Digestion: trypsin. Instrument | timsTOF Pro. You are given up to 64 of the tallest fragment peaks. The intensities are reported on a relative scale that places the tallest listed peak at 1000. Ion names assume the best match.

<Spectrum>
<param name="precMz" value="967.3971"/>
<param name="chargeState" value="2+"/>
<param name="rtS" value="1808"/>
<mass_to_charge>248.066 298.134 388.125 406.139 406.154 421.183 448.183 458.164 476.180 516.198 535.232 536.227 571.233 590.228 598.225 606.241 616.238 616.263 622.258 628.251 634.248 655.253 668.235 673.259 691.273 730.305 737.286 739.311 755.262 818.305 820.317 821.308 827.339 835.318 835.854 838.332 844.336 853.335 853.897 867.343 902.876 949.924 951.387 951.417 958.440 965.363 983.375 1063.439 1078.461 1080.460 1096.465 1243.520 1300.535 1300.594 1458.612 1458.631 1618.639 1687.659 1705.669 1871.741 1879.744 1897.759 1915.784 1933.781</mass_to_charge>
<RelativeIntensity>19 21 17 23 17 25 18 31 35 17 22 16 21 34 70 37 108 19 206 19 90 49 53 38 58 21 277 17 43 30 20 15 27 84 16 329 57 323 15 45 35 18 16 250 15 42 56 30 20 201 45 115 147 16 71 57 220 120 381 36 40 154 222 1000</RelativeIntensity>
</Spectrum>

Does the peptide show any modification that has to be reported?
Yes, the following: carbamidomethylation on C4 and carbamidomethylation on C16.

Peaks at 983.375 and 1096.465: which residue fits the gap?
The gap amounts to 113.090; the matching residue is leucine or isoleucine (L/I) at residue mass 113.084.

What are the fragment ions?
1933.781: precursor, 1705.669: y15, 838.332: y7, 853.335: y15^2+, 737.286: y6, 951.417: y8, 1618.639: y14, 622.258: y5, 1080.460: y9, 1300.535: y11, 1687.659: y15-18, 1243.520: y10, 616.238: b6-18, 634.248: b6, 1458.612: y13, 691.273: b7, 844.336: y15-18^2+, 983.375: b9, 1096.465: b10, 965.363: b9-18, 673.259: b7-18, 902.876: y16^2+, 476.180: b4, 458.164: b4-18, 1063.439: y9-17, 421.183: y3, 406.139: internal SC(+57.02)GT, 535.232: y4, 820.317: y7-18, 448.183: a4, 821.308: y7-17

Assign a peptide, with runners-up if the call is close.
EVSC(+57.02)GTGYELTDSNNC(+57.02)K
Estimated probability: 0.99
Next best: -